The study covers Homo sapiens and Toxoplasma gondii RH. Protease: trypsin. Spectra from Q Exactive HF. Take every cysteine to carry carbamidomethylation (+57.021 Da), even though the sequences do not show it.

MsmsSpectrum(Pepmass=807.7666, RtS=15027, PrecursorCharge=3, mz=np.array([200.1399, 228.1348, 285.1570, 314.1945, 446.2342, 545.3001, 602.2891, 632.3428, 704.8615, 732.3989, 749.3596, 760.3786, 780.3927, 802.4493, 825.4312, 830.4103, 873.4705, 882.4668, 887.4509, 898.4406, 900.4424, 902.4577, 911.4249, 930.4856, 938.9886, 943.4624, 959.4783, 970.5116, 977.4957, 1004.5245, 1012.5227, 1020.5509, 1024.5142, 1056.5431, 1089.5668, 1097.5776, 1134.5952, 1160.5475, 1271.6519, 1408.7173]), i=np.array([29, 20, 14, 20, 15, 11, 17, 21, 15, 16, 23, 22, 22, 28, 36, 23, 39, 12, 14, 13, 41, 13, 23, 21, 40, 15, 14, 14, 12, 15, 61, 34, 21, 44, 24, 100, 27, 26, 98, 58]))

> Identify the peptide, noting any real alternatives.
NIGLFNLLQHHNFAGLSVNNAK
Posterior probability: 99%

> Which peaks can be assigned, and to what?
200.1399 = a2 | 228.1348 = b2 | 285.1570 = b3 | 446.2342 = y4 | 545.3001 = b5 | 632.3428 = y6 | 704.8615 = y13^2 | 760.3786 = y14-NH3^2 | 802.4493 = y8 | 825.4312 = y15^2 | 830.4103 = b15-NH3^2 | 873.4705 = y9 | 930.4856 = b17-NH3^2 | 938.9886 = b17^2 | 1012.5227 = y18^2 | 1020.5509 = y10 | 1097.5776 = y20^2 | 1134.5952 = y11 | 1271.6519 = y12 | 1408.7173 = y13

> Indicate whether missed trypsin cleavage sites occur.
None were missed.

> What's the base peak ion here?
The annotation at m/z 1097.5776 is y20^2, which stands for the last 20 residues (GLFNLLQHHNFAGLSVNNAK), charge 2+.

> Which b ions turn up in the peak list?
b2, b3, b5 and b17.